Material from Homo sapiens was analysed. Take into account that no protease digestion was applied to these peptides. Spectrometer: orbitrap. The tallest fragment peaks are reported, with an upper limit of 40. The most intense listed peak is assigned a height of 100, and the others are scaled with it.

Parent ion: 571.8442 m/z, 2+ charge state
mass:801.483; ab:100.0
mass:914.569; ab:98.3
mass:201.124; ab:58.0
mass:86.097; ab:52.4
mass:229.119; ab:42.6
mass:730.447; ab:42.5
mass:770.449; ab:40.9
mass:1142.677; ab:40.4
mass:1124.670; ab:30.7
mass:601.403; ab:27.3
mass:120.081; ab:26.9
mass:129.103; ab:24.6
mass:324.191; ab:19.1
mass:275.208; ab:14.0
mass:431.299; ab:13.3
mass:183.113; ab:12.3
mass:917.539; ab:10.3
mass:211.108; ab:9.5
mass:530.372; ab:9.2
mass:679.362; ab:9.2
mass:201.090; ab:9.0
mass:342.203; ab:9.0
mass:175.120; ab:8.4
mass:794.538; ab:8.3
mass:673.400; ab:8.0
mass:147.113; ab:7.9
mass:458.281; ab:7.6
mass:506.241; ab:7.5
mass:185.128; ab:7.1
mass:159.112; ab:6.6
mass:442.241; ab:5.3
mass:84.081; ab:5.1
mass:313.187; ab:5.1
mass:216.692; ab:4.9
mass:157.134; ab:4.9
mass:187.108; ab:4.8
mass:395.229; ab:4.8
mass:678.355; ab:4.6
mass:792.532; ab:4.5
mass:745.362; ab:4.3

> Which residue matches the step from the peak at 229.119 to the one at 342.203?
Gap 113.084: leucine or isoleucine (L/I), residue mass 113.084.

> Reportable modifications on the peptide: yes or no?
No, nothing to report.

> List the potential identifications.
EVIAEAVGVKK
Est. probability: 0.99

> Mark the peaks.
y1 147.11 | y2 275.21 | y4 431.30 | y5 530.37 | y6 601.40 | y7 730.45 | y8 801.48 | y9 914.57 | b2 229.12 | b3 342.20 | y1-H2O 129.10 | b2-H2O 211.11 | b3-H2O 324.19 | b4-H2O 395.23 | a2 201.12 | precursor 1142.68 | IA-CO internal 157.13 | IA internal 185.13 | imm(K-NH3) 84.08 | imm(L/I) 86.10